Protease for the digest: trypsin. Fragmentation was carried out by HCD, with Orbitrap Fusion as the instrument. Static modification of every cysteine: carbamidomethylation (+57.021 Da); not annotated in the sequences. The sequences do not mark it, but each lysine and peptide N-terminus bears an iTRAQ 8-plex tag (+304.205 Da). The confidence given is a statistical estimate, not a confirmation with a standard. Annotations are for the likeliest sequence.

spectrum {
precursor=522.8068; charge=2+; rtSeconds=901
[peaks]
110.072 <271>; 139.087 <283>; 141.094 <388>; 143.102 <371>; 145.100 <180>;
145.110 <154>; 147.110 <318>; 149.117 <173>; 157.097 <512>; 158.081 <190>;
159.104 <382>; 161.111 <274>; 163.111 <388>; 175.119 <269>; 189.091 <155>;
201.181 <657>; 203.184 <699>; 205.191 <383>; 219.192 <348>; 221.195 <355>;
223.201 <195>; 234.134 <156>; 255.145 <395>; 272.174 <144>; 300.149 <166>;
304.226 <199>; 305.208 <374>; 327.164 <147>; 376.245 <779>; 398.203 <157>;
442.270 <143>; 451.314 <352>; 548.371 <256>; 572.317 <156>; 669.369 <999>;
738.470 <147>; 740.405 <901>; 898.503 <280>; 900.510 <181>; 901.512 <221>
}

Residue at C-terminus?
Arginine, i.e. R.

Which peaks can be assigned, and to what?
- y1, 175.119
- y2-NH3, 255.145
- y2, 272.174
- int PSAA, 327.164
- int PSAAA, 398.203
- y6, 572.317
- y7, 669.369

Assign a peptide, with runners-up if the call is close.
APSAAAPR [almost certain]

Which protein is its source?
H1.10 linker histone (H1-10, A0A4X1TWR8), residues 148 to 155.